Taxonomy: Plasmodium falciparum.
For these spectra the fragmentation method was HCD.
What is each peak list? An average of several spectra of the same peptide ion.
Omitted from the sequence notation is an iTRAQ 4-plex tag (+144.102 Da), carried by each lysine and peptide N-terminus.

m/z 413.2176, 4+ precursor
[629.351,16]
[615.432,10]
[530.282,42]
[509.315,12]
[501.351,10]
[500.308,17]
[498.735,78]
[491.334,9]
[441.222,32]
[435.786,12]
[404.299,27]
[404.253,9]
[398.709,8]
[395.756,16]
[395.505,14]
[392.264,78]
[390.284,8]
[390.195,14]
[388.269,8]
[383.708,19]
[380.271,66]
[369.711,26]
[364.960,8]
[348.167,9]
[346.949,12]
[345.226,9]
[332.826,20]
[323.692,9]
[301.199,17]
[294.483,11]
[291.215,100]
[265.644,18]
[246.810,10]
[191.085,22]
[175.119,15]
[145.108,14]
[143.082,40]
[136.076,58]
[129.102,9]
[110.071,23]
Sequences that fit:
1. RNDVHDDYVTK (prob. 99%)
PTMs: only the fixed ones; Elemental formula: C65[13C]6H112N20[15N]2O23; Calculated mass: 1648.8413 Da; Intensity explained: 55%; Order taken from the database: R1-D3
Ion assignments: 110.071: H immonium; 136.076: Y immonium; 145.108: tag ion; 265.644: b_3 2+; 291.215: y_1; 294.483: b_6 3+; 332.826: b_7 3+; 383.708: b_5 2+; 392.264: y_2; 441.222: b_6 2+; 491.334: y_3; 498.735: b_7 2+; 530.282: b_3; 629.351: b_4